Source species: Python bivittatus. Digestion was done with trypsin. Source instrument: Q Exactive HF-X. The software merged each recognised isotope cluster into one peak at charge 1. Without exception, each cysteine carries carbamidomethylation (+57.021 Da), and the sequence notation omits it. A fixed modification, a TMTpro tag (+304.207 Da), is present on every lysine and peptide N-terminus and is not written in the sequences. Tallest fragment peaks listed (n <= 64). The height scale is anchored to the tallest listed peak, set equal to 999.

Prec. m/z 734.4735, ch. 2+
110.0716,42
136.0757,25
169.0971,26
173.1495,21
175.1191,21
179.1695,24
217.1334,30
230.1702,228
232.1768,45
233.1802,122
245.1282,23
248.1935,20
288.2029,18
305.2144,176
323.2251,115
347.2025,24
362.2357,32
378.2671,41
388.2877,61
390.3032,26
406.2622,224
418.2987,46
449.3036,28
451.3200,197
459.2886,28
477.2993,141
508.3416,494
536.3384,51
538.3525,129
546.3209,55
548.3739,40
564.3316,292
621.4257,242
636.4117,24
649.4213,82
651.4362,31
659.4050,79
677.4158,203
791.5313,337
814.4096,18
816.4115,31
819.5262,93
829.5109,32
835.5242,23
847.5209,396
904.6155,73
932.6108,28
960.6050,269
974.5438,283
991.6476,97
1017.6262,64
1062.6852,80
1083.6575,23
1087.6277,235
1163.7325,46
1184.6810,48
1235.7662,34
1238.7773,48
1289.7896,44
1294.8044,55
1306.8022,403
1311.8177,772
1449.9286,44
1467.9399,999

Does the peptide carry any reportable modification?
No, none to report.

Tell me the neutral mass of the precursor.
The value is 1466.932 Da, the product of (m/z − 1.00728) and 2.

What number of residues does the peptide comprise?
Peptide length = 9 residues.

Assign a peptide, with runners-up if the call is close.
TASIGLIGK
Certainty: 99%

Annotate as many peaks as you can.
305.21 [tag ion] | 378.27 [a1] | 406.26 [b1] | 449.30 [a2] | 451.32 [y1] | 459.29 [b2-H2O] | 477.30 [b2] | 508.34 [y2] | 536.34 [a3] | 546.32 [b3-H2O] | 564.33 [b3] | 621.43 [y3] | 649.42 [a4] | 659.41 [b4-H2O] | 677.42 [b4] | 791.53 [y5] | 819.53 [a6] | 829.51 [b6-H2O] | 847.52 [b6] | 904.62 [y6] | 932.61 [a7] | 960.61 [b7] | 991.65 [y7] | 1017.63 [b8] | 1062.69 [y8] | 1467.94 [parent]

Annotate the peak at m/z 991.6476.
The ion y7 gives the peak at m/z 991.6476; it corresponds to the last 7 residues (SIGLIGK), charge 1+.